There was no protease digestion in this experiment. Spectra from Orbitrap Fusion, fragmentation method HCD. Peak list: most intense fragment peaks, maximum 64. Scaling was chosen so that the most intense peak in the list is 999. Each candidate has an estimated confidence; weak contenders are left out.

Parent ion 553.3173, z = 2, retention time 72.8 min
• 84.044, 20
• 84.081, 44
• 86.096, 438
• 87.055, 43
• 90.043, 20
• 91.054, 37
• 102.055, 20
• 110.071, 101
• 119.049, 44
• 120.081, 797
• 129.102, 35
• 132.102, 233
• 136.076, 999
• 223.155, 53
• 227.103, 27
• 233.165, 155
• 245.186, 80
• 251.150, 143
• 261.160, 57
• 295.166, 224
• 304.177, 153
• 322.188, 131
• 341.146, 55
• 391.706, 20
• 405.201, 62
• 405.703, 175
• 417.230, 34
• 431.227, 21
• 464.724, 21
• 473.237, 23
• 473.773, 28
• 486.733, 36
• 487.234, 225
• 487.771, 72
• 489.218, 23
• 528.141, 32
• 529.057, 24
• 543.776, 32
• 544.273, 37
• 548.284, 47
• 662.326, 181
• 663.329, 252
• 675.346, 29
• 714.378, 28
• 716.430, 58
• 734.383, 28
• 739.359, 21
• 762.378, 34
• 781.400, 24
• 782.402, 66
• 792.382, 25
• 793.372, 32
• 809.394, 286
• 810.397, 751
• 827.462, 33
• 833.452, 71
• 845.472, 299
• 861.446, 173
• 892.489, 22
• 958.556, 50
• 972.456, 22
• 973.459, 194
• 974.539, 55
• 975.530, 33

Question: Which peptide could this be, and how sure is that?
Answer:
  FLEERSVLL (99%)

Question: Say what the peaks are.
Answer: immonium E-H2O 84.044, immonium L/I 86.096, immonium E 102.055, immonium F 120.081, y_1 132.102, a_2 233.165, y_2 245.186, b_2 261.160, b_7++ 431.227, b_8++ 487.771, b_5 675.346, y_6 716.430, a_6 734.383, b_6 762.378, y_7-H2O 827.462, a_7 833.452, y_7 845.472, b_7 861.446, y_8 958.556, b_8 974.539
Likely interfering peptide: HLAPENFYI, 2+, precursor 552.28. Ions: b_2 251.150, y_2 295.166, b_3 322.188, b_5 548.284, b_6 662.326, b_7 809.394, b_8 972.456